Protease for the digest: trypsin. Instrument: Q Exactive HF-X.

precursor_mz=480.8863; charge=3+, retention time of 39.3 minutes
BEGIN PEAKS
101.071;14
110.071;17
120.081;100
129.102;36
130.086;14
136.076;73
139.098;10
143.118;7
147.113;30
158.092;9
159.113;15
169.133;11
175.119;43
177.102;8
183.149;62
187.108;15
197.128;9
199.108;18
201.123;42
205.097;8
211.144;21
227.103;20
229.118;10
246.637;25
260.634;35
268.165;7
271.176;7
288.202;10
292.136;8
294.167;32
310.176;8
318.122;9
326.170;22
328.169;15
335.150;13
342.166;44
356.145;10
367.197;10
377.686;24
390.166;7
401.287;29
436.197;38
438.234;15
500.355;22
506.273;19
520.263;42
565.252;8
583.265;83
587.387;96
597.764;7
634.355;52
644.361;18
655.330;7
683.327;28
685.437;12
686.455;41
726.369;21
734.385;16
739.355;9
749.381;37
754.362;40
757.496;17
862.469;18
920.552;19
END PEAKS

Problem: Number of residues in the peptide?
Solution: 12 residues in total.

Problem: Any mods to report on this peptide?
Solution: Yes, the following: carbamidomethylation on C11.

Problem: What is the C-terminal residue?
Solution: R = arginine.

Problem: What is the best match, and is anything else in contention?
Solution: DLQEDTGVFTC(cam)R, 0.99

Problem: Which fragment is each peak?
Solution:
- 101.071: imm. Q
- 120.081: imm. F
- 158.092: y1-NH3
- 175.119: y1
- 201.123: a2
- 229.118: b2
- 292.136: y4++
- 318.122: y2-NH3
- 335.150: y2
- 436.197: y3
- 565.252: y4-H2O
- 583.265: y4
- 597.764: y10-H2O++
- 739.355: y6
Further peaks fit a co-eluting peptide: RHPEYAVSVLLR/3 at m/z 480.61, with y2 288.202, b2 294.167, y3 401.287, y4 500.355, b4 520.263, y5 587.387, b5 683.327, y6 686.455, b6 754.362, y7 757.496, y8 920.552